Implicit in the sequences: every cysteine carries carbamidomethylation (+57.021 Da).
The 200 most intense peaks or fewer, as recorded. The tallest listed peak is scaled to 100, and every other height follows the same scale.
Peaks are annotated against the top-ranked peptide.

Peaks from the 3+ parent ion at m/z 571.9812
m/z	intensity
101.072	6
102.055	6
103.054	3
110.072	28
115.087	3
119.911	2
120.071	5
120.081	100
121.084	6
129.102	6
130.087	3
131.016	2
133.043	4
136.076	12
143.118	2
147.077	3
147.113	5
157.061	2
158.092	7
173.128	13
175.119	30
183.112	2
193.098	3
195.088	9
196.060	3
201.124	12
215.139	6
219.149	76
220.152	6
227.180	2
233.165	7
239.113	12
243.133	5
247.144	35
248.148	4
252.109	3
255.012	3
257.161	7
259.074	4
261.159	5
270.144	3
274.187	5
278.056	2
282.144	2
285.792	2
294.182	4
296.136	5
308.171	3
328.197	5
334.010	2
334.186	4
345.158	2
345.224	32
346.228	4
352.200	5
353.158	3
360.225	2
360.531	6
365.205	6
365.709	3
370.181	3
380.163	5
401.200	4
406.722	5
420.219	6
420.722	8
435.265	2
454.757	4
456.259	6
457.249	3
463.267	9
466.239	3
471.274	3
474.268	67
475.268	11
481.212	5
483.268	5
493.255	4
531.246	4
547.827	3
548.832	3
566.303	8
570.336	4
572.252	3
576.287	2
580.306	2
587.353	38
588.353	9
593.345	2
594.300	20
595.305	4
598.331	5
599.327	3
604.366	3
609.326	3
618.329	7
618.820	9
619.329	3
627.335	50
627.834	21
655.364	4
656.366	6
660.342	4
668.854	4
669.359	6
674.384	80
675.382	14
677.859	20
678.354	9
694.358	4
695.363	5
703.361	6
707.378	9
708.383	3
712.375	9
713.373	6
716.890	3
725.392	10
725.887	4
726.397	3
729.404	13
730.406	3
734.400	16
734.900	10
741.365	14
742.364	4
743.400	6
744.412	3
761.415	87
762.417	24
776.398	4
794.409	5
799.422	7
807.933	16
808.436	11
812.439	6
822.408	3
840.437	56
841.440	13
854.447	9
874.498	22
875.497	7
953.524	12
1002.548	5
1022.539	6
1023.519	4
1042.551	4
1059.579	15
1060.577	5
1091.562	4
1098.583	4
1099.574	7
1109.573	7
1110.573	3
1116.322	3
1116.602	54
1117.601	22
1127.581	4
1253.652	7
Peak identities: {"175.119": "y1+ +R", "274.187": "y2+ +V", "345.224": "y3+ +A", "474.268": "y4+ +E", "587.353": "y5+ +L", "294.182": "y5++", "674.384": "y6+ +S", "761.415": "y7+ +S", "874.498": "y8+ +L", "1002.548": "y9+ +Q", "1059.579": "y10+ +G", "1116.602": "y11+ +G", "1253.652": "y12+ +H", "627.335": "y12++", "677.859": "y13++ +T", "734.400": "y14++ +I", "807.933": "y15++ +F", "247.144": "b2+ +VF", "360.225": "b3+ +I", "598.331": "b5+ +TH", "655.364": "b6+ +G", "712.375": "b7+ +G", "840.437": "b8+ +Q", "420.722": "b8++", "953.524": "b9+ +L", "1127.581": "b11+ +SS", "158.092": "y1-NH3+", "257.161": "y2-NH3+", "328.197": "y3-NH3+", "456.259": "y4-H2O+", "656.366": "y6-H2O+", "743.400": "y7-H2O+", "1042.551": "y10-NH3+", "1098.583": "y11-H2O+", "1099.574": "y11-NH3+", "618.329": "y12-H2O++", "618.820": "y12-NH3++", "668.854": "y13-H2O++", "725.392": "y14-H2O++", "799.422": "y15-NH3++", "1022.539": "b10-H2O+", "1023.519": "b10-NH3+", "1109.573": "b11-H2O+", "219.149": "a2+", "570.336": "a5+", "812.439": "a8+", "566.303": "prec-NH3+++", "173.128": "int LS-CO", "183.112": "int LS-H2O", "195.088": "int HG", "201.124": "int LS", "215.139": "int IT", "233.165": "int FI-CO", "239.113": "int TH", "243.133": "int LE", "252.109": "int HGG", "261.159": "int FI", "296.136": "int THG", "334.186": "int ITH-H2O", "352.200": "int ITH", "353.158": "int THGG", "101.072": "imm Q", "102.055": "imm E", "110.072": "imm H", "120.081": "imm F", "121.084": "imm F 13C", "220.152": "a2+ 13C", "248.148": "b2+ 13C", "346.228": "y3+ 13C", "475.268": "y4+ 13C", "588.353": "y5+ 13C", "627.834": "y12++ 13C", "669.359": "y13-H2O++ 13C", "675.382": "y6+ 13C", "678.354": "y13++ 13C", "713.373": "b7+ 13C", "725.887": "y14-H2O++ 13C", "734.900": "y14++ 13C", "762.417": "y7+ 13C", "808.436": "y15++ 13C", "841.440": "b8+ 13C", "875.497": "y8+ 13C", "1060.577": "y10+ 13C", "1110.573": "b11-H2O+ 13C", "1117.601": "y11+ 13C"}
Best hit: VFITHGGQLSSLEAVR
Estimated probability: 99%
Mods: none; Chemical formula: C76H124N22O23; Calculated mass: 1712.9210 Da; Precursor mass error: +0.5 ppm

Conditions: Enzymatic digestion was performed using trypsin. Fragmentation was carried out by HCD, with Q Exactive as the instrument.